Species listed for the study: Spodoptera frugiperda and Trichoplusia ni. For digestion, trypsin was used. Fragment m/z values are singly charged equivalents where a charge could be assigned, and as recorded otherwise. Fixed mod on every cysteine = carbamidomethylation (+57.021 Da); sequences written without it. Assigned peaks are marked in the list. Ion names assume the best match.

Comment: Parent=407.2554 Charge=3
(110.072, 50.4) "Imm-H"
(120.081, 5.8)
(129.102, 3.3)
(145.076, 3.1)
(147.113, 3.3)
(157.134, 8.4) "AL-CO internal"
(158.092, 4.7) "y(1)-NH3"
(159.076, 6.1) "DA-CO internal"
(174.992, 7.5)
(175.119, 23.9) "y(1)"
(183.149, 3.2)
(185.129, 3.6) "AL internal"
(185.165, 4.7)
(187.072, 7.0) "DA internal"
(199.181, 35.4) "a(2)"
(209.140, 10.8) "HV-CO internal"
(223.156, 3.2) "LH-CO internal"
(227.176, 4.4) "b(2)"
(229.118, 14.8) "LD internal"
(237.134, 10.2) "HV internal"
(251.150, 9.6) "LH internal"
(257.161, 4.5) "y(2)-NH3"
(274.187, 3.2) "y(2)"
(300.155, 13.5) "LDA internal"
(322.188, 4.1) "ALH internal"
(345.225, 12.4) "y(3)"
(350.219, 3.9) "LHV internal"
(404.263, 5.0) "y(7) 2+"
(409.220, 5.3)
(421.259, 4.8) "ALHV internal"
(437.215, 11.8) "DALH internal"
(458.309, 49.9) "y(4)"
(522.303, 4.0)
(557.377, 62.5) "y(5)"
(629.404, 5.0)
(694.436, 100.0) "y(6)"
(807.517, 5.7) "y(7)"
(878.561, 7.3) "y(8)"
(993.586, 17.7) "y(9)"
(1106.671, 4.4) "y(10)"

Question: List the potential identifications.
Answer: LLDALHVLAVR (confident, 99%)